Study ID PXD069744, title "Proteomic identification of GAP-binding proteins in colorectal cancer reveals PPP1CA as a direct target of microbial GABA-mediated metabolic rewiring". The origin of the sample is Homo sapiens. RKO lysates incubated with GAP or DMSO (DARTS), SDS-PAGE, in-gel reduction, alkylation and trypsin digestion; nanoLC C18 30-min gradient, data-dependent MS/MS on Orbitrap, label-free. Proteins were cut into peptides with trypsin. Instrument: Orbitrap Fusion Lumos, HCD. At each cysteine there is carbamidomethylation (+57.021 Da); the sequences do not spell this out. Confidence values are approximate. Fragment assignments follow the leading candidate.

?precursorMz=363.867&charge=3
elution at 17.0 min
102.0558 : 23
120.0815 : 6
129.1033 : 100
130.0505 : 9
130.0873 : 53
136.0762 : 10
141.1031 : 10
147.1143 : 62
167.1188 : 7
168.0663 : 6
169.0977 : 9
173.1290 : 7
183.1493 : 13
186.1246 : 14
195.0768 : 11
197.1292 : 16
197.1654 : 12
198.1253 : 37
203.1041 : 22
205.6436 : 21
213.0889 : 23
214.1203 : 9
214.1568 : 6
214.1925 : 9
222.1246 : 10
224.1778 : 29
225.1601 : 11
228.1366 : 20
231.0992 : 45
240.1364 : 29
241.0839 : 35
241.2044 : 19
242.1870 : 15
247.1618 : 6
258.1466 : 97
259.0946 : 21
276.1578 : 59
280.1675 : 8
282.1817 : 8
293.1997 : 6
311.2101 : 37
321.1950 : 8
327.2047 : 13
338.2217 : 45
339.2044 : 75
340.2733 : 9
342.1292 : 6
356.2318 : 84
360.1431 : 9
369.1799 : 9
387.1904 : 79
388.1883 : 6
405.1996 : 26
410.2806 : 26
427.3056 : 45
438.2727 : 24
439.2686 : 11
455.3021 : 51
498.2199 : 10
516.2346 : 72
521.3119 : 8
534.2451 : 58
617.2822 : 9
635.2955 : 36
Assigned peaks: 147.1143 y1 +K, 276.1578 y2 +E, 405.1996 y3 +Q(+0.98), 203.1041 y3^2+, 534.2451 y4 +E, 635.2955 y5 +T, 242.1870 b2 +KL, 356.2318 b3 +N, 455.3021 b4 +V, 129.1033 y1-H2O, 130.0873 y1-NH3, 258.1466 y2-H2O, 387.1904 y3-H2O, 516.2346 y4-H2O, 617.2822 y5-H2O, 224.1778 b2-H2O, 225.1601 b2-NH3, 338.2217 b3-H2O, 339.2044 b3-NH3, 438.2727 b4-NH3, 214.1925 a2, 427.3056 a4, 186.1246 internal-NV-CO, 213.0889 internal-TE-H2O, 214.1203 internal-NV, 228.1366 internal-LN, 231.0992 internal-TE, 241.0839 internal-EQ(+0.98)-H2O, 259.0946 internal-EQ(+0.98), 327.2047 internal-LNV, 360.1431 internal-TEQ(+0.98), 102.0558 E immonium
Matches:
1. KLNVTEQ(+0.98)EK: 99%
Modifications: deamidation on Q7
Bond coverage: 7 of 8
Protein's organism: Homo sapiens
Neutral mass: 1088.579 Da
Residues whose order the peaks leave open: K1-L2